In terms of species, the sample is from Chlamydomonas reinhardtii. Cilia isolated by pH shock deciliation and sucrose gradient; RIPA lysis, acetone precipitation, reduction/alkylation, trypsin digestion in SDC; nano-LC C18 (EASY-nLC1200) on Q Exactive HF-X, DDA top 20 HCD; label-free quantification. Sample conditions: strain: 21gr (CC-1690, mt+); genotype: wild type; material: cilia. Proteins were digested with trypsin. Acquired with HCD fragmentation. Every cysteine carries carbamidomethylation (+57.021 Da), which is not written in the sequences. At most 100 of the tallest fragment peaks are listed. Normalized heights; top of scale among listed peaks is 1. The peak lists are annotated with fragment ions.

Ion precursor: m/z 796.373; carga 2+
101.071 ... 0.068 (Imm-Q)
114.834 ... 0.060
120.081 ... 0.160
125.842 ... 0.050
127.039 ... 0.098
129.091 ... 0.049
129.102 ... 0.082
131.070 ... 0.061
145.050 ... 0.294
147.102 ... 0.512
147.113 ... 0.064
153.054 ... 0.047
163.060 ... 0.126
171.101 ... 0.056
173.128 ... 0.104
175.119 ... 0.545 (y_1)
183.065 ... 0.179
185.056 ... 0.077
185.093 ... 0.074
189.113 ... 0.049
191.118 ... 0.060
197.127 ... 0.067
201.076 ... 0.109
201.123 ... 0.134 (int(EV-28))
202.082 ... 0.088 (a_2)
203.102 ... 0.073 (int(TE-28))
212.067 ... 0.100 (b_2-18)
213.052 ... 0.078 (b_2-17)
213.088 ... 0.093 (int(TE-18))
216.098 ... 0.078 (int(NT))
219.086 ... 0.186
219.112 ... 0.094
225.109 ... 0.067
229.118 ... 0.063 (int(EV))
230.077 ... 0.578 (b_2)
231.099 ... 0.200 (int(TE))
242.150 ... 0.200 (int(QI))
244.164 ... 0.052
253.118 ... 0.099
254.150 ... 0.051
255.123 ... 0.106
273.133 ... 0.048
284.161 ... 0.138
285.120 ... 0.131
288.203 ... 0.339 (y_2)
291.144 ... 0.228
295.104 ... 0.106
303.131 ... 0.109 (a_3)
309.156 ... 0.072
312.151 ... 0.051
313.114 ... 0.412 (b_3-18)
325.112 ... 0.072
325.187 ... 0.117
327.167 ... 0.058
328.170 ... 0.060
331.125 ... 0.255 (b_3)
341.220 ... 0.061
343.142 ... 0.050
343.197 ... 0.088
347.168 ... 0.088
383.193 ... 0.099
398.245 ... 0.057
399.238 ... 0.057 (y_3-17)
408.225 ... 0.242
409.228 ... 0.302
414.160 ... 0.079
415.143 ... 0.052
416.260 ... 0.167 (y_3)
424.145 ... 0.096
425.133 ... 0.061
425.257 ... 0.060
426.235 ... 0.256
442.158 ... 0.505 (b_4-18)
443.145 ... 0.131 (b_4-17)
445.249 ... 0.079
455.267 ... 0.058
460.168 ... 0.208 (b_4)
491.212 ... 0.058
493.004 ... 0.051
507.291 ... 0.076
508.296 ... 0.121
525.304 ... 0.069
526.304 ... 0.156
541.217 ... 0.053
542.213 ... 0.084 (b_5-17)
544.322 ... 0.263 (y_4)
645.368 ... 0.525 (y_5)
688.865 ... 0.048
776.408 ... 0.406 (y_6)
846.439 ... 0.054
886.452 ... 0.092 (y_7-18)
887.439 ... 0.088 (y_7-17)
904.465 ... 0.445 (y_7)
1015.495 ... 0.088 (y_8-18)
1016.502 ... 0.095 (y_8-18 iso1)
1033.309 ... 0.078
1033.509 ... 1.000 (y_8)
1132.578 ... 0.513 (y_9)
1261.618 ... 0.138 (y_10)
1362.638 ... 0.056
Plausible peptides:
1. DNTEVEQMTQQIR - 99%
Modified residues: none | Molecular formula: C63H106N20O26S | Calculated monoisotopic mass: 1590.7308 Da | Explained intensity: 55% | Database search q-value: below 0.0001 | Protein match: Intraflagellar transport protein 74 (IFT74, Q6RCE1) | Taxon: Chlamydomonas reinhardtii | Stretches of unproven order: D1-N2